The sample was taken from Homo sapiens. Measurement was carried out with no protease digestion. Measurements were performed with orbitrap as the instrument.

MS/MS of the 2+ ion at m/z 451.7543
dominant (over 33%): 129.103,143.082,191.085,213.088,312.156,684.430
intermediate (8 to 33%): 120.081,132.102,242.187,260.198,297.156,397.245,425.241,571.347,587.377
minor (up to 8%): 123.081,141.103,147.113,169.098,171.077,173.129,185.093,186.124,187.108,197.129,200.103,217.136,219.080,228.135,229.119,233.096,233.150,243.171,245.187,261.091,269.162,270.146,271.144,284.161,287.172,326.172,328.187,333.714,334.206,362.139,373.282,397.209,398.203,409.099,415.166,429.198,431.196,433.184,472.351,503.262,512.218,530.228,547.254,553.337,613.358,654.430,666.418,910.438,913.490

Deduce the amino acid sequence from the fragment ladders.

The precursor ion (m/z 451.7543, charge 2+) has a neutral mass of 901.494 Da.

Series: y; read from: C-terminus; start: water plus a proton (19.018):
y1 132.102: +113.084 = L/I
y2 260.198: +128.096 = K
y3 373.282: +113.084 = L/I
y4 472.351: +99.069 = V
y5 587.377: +115.026 = D
y6 684.430: +97.053 = P
From: last y ion; to: whole peptide (MH+); difference: 218.07 = tentatively A + M(+15.99), or M + S, order unknown

The b series is read from the N-terminus and starts from a proton (1.007):
b2 219.080: +218.073 = tentatively A + M(+15.99), or M + S, order unknown
b? 530.228: +311.148 = an unassigned stretch
From the end of the b ladder to the whole peptide (MH+, less water): 354.26 = an unassigned stretch

Reading, N- to C-terminus: {218.073}PDVLKL (unresolved stretches are given as masses). L stands for leucine or isoleucine, which have the same mass.

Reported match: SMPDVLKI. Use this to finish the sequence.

218.073: SM, 218.073 by calculation
Peptide mass: 901.494 Da (calculated).

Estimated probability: 99%
What each peak is: y1 at 132.10 | a2 at 191.09 | b2 at 219.08 | y2-H2O at 242.19 | y2-NH3 at 243.17 | y2 at 260.20 | int. PDV at 312.16 | int. DVL at 328.19 | y6-H2O++ at 333.71 | y6-NH3++ at 334.21 | y3 at 373.28 | int. PDVL at 425.24 | y4 at 472.35 | b5-H2O at 512.22 | b5 at 530.23 | int. PDVLK at 553.34 | y5 at 587.38 | y6-H2O at 666.42 | y6 at 684.43